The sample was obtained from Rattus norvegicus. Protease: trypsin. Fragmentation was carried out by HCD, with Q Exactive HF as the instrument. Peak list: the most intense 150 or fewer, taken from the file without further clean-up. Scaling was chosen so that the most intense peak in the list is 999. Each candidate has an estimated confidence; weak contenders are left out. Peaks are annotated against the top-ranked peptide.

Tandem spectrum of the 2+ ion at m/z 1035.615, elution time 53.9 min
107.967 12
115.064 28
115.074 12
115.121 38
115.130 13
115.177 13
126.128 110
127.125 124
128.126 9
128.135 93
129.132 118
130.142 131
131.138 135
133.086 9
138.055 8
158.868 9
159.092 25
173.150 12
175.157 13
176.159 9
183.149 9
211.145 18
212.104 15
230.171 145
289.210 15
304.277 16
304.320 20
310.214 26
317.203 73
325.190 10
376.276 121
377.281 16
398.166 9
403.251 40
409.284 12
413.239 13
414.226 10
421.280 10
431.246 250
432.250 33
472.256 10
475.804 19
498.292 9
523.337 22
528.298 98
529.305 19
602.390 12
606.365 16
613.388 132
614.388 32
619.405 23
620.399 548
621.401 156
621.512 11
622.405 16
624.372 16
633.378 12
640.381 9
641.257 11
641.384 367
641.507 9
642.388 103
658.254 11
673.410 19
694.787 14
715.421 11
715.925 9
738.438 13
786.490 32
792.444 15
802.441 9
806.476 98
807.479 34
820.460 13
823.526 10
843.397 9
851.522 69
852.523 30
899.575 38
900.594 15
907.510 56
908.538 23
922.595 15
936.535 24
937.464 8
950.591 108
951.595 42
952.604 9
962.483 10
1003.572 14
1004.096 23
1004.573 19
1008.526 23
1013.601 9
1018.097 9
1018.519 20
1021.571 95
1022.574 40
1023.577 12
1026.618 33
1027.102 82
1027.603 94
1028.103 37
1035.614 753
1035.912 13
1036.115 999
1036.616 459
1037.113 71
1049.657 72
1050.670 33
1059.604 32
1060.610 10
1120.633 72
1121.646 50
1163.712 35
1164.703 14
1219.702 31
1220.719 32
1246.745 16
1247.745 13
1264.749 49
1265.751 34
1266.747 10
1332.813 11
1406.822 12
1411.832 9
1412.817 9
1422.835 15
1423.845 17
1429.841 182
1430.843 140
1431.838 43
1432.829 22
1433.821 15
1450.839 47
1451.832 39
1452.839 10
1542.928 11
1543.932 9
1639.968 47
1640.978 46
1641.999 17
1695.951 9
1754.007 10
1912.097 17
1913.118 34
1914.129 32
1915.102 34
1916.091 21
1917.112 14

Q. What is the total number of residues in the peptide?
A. The peptide has 14 residues.

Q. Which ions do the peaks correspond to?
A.
1036.115  parent(2+)+i
1035.614  parent(2+)
620.399  y3
1036.616  parent(2+)+2i
641.384  b4
431.246  b2
1429.841  y10
621.401  y3+i
230.171  intact tag
1430.843  y10+i
131.138  tag reporter
613.388  a4
130.142  tag reporter
127.125  tag reporter
376.276  y1
129.132  tag reporter
126.128  tag reporter
950.591  b7
642.388  b4+i
528.298  b3
806.476  y4
1021.571  y6
1027.603  parent-NH3(2+)+i
128.135  tag reporter
1027.102  parent-NH3(2+)
317.203  b1
1049.657  b8
1120.633  y7
1037.113  parent(2+)+3i
851.522  b6
1121.646  y7+i
1264.749  b10
1639.968  y12
1450.839  b11
1640.978  y12+i
1431.838  y10+2i
951.595  b7+i
403.251  a2
1022.574  y6+i
1451.832  b11+i
1028.103  parent-NH3(2+)+2i
1163.712  b9
1265.751  b10+i
807.479  y4+i
432.250  b2+i
1026.618  parent-H2O(2+)
614.388  a4+i
1219.702  y8
852.523  b6+i
310.214  internal PLV
159.092  imm W
1432.829  y10+3i
529.305  b3+i
211.145  internal PL
1423.845  a11+i
377.281  y1+i
1246.745  b10-H2O
624.372  internal PLVVNT
622.405  y3+2i
922.595  a7
289.210  a1
1422.835  a11
212.104  internal NP
413.239  b2-H2O
738.438  b5
1247.745  b10-H2O+i
1023.577  y6+2i
602.390  y3-H2O
409.284  internal PLVV
715.421  y10(2+)
1542.928  y11
1754.007  y13
1452.839  b11+2i
325.190  internal NPL
421.280  internal PLPL
823.526  a6
1266.747  b10+2i
1412.817  y10-NH3
1543.932  y11+i
715.925  y10(2+)+i
952.604  b7+2i
1411.832  y10-H2O
128.126  tag reporter
183.149  internal PL-CO

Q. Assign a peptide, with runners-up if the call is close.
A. [+229.1629]-SNPLPLVVNTWPFK[+229.1629] (99%)

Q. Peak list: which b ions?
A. b1, b2, b3, b4, b5, b6, b7, b8, b9, b10 and b11.